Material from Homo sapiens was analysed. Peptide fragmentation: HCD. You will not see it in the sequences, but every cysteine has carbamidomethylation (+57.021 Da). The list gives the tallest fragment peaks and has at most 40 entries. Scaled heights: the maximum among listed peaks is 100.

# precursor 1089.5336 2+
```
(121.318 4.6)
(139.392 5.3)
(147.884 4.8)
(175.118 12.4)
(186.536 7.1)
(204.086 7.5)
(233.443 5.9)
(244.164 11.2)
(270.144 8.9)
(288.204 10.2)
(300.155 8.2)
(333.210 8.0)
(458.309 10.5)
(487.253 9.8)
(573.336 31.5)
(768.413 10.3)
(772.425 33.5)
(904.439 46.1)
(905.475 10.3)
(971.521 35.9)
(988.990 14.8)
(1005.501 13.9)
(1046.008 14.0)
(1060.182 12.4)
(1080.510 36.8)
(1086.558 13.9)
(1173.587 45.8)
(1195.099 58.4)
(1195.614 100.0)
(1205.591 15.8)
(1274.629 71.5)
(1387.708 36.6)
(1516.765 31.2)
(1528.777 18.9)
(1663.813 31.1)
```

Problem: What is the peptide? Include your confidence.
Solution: GDGTALFEITSDAQAQDGIIR, 0.99

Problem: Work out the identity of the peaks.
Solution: 175.118 = y1, 288.204 = y2, 458.309 = y4, 573.336 = y5, 772.425 = y7, 904.439 = b9, 971.521 = y9, 1005.501 = b10, 1086.558 = y10, 1173.587 = y11, 1274.629 = y12, 1387.708 = y13, 1516.765 = y14, 1663.813 = y15

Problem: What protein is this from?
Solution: Cadherin-8 (CDH8, P55286), residues 318 to 338.

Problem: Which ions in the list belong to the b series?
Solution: b9 and b10.

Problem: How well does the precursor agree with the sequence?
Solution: Computed m/z 1089.5373, giving -3.4 ppm error.